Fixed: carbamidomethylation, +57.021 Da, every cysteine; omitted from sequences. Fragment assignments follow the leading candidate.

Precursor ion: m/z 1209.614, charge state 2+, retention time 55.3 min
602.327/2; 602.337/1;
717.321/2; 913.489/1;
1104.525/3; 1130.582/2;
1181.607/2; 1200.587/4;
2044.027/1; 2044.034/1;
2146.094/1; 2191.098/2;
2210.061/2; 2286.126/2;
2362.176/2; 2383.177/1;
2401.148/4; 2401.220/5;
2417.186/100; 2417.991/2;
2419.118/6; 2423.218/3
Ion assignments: [(1104.525, "y10+"), (2044.034, "y20+"), (2191.098, "y21+"), (602.327, "b6+"), (1130.582, "b11+"), (1200.587, "y11-NH3+")]
Peptide: NIFAGVSVNDIALTNDESIVNGR
Chance of being right: 0.60

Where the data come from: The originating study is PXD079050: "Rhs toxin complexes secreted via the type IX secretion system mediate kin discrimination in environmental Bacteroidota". The origin of the sample is Chryseobacterium nematophagum. The sample: material: culture supernatant (secreted proteins); time: overnight culture; extract: TCA precipitation. Digest: trypsin. MS/MS acquired on timsTOF HT.